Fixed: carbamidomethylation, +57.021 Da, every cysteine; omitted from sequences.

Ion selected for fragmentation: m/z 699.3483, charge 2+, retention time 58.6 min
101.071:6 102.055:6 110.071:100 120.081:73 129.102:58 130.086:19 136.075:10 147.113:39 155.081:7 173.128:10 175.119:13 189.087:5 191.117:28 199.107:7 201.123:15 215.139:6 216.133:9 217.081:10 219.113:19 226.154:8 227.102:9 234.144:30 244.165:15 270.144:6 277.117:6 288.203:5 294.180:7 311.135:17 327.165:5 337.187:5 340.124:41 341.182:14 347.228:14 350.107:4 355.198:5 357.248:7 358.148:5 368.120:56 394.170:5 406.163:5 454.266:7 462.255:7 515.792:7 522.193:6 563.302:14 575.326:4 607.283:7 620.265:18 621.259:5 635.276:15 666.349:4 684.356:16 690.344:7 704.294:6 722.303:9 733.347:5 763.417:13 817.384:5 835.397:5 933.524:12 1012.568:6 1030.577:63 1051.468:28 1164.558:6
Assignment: (+27.99)-SDHPGISITDLSK - 75%; or S(+27.99)DHPGISITDLSK - 5%
These differ only in where the modification sits.
Interpreted peaks under the best match: 147.113 y1, 234.144 y2, 347.228 y3, 462.255 y4, 563.302 y5, 763.417 y7, 933.524 y9, 1030.577 y10, 515.792 y10^2+, 368.120 b3, 522.193 b5, 635.276 b6, 722.303 b7, 835.397 b8, 1051.468 b10, 1164.558 b11, 129.102 y1-18, 130.086 y1-17, 216.133 y2-18, 1012.568 y10-18, 350.107 b3-18, 704.294 b7-18, 817.384 b8-18, 340.124 a3, 607.283 a6, 690.344 p-18^2+, 155.081 internal PG, 173.128 internal IS-28, 189.087 internal TD-28, 201.123 internal IS, 215.139 internal IT, 217.081 internal TD, 355.198 internal PGIS, 110.071 imm H

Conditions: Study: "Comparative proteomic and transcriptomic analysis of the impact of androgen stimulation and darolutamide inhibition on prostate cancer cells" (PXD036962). The specimen is from Homo sapiens. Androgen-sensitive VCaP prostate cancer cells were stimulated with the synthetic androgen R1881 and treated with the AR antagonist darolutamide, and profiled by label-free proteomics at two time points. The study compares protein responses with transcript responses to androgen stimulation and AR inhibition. Sample conditions: strain: VCaP; material: prostate cancer cell line. Proteolysis: trypsin. These are HCD spectra acquired on Q Exactive Plus.